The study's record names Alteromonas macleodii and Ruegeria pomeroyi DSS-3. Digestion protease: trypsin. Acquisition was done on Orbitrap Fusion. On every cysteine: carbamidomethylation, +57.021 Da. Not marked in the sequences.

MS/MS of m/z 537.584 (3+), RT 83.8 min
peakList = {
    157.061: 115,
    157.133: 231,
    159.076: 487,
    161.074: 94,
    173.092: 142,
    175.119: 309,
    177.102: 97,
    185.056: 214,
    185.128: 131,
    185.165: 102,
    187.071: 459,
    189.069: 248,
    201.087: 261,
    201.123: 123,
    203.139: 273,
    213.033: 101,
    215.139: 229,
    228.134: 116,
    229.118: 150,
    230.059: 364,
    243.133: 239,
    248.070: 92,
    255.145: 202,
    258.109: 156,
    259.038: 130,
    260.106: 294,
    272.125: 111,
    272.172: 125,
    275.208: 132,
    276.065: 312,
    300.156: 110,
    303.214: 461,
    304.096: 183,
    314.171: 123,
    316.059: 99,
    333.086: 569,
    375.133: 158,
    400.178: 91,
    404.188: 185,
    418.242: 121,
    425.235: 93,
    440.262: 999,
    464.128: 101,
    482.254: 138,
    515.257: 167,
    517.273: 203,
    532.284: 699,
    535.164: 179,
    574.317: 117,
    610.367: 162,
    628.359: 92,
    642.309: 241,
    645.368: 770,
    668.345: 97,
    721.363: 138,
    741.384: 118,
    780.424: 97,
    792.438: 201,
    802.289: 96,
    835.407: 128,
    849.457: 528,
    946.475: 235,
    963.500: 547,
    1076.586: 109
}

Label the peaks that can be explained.
a2 248.070
int GMA 260.106
b2 276.065
y2 303.214
int DGM 304.096
b3 333.086
int DGMA 375.133
y3 418.242
y7²⁺ 425.235
b4 464.128
y8²⁺ 482.254
y4-NH3 515.257
y4 532.284
b5 535.164
y10²⁺ 574.317
y5 645.368
y12²⁺ 668.345
y6 792.438
b8-NH3 802.289
y7 849.457
y8-NH3 946.475
y8 963.500
y9 1076.586

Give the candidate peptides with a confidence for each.
CDGMALNGFLNDRK, very strong

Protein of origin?
3-deoxy-D-manno-octulosonate cytidylyltransferase (kdsB, Q5LWI2, Ruegeria pomeroyi), residues 136 to 149.

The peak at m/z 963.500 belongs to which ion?
Identity of m/z 963.500: y8 - the last 8 residues (NGFLNDRK), charge 1+.